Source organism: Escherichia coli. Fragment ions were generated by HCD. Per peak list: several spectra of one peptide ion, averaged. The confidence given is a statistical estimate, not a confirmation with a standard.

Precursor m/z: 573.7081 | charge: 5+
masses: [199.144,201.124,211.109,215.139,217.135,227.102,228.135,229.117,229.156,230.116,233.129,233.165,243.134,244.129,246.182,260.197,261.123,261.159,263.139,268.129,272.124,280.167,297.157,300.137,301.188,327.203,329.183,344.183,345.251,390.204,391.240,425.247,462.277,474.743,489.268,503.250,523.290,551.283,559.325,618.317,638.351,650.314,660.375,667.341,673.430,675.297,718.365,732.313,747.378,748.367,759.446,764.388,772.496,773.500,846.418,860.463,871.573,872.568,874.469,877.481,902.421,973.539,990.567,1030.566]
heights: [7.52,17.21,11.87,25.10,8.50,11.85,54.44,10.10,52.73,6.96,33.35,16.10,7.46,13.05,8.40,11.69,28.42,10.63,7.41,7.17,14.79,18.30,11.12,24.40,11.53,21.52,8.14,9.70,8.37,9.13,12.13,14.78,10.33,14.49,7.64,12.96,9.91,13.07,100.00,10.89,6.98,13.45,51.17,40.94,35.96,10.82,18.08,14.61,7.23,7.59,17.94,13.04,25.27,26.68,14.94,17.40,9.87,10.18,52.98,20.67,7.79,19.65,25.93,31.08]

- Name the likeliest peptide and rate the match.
  LNVPENPIIPYIEGDGIGVDVTPAMLK (prob. 99%)

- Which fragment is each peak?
  260.197 y2
391.240 y3
462.277 y4
559.325 y5
280.167 y5++
660.375 y6
759.446 y7
874.469 y8
973.539 y9
1030.566 y10
228.135 b2
327.203 b3
667.341 b6
764.388 b7
877.481 b8
990.567 b9
211.109 b2-NH3
650.314 b6-NH3
747.378 b7-NH3
860.463 b8-NH3
201.124 internal-VT
215.139 internal-IE-CO
227.102 internal-PE
233.129 internal-PY-CO
243.134 internal-IE
261.123 internal-PY
272.124 internal-GVD
300.137 internal-PAM
503.250 internal-PYIE
551.283 internal-PENPI
675.297 internal-PYIEGD

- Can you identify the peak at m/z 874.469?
  Ion: y8. m/z: 874.469. Corresponds to the last 8 residues (DVTPAMLK), charge 1+.

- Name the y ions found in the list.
  y2, y3, y4, y5, y6, y7, y8, y9 and y10.

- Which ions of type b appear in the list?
  b2, b3, b6, b7, b8 and b9.

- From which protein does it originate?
  Isocitrate dehydrogenase [NADP] (icd, P08200), residues 21 to 47.